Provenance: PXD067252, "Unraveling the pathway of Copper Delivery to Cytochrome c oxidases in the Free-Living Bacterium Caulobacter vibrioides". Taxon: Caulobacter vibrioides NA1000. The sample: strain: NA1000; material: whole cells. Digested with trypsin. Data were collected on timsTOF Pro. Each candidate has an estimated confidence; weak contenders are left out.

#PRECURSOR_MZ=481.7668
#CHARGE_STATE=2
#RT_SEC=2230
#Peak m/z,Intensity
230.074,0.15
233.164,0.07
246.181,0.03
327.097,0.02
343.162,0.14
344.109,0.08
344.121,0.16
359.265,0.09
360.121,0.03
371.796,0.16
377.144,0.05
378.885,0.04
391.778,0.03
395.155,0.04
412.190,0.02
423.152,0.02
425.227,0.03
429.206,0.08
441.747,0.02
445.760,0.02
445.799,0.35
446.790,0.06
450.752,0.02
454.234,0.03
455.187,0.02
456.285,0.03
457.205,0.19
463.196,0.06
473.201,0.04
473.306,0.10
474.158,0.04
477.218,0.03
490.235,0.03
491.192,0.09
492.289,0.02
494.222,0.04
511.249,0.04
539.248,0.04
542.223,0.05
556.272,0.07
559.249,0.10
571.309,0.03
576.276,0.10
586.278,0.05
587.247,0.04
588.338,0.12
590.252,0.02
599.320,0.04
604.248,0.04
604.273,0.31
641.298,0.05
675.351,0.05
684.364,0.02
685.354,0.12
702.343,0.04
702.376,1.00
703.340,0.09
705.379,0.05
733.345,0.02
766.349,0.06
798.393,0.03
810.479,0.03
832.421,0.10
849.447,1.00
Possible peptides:
#1 IFNDNLVK [0.99]
Modifications: none | Chemical formula: C44H71N11O13 | Cleavages seen: 6 of 7 | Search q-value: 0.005 | Protein match: Single-stranded DNA-binding protein (ssb, Q9A894) | Species: Caulobacter vibrioides | Measured neutral mass: 961.519 Da
Peak labels: y7 = 849.447, y6 = 702.376, b5 = 604.273, int(NDNL) = 457.205, int(NDN) = 344.121, int(DNL) = 343.162, y5 = 588.338, y6-NH3 = 685.354, a5 = 576.276, y7-NH3 = 832.421, y4 = 473.306, y3 = 359.265, int(FNDN) = 491.192, a2 = 233.164, int(FND) = 377.144, b4-NH3 = 473.201, b5-NH3 = 587.247, y7^2 = 425.227, y5-NH3 = 571.309, y2 = 246.181, y4-NH3 = 456.285, b4 = 490.235, y6-H2O = 684.364